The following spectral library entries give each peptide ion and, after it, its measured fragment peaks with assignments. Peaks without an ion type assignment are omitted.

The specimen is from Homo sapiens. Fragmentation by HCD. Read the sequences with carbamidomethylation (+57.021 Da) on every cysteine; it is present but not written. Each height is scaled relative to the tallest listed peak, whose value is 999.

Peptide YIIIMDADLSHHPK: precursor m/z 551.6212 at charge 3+
129.102	523	y1-18
130.086	104	y1-17
136.076	999	immonium Y
147.112	194	y1
244.166	243	y2
249.159	896	a2
277.155	249	b2
381.221	115	y3
575.768	208	y10^2
632.308	184	y11^2
688.851	114	y12^2
689.350	127	y12^2+i
718.392	150	y6
833.429	105	y7
904.465	125	y8
1019.497	193	y9
1150.533	286	y10
Estimated confidence: almost certain, 99%

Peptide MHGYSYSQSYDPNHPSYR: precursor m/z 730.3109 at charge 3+
175.119	80	y1
212.102	58	internal PN
216.097	97	internal SQ
223.108	102	internal YS-28
241.111	108	a2
251.101	67	internal YS
269.106	729	b2
326.128	213	b3
330.168	89	y5^2
427.203	137	y7-17^2
435.714	407	y7^2
489.192	67	b4
522.267	999	y4
558.214	60	b5-18
576.227	61	b5
659.326	221	y5
686.630	113	y17^3
686.962	205	y17^3+i
739.284	105	b6
773.375	81	y6
807.354	52	y13^2
826.319	59	b7
850.864	79	y14^2
853.395	83	y7-17
870.420	908	y7
952.402	55	y16-17^2
954.380	63	b8
960.912	273	y16^2
985.445	148	y8
1148.510	110	y9
1235.541	117	y10
1319.497	136	b11
1399.535	53	b12-17
Estimated confidence: almost certain, 99%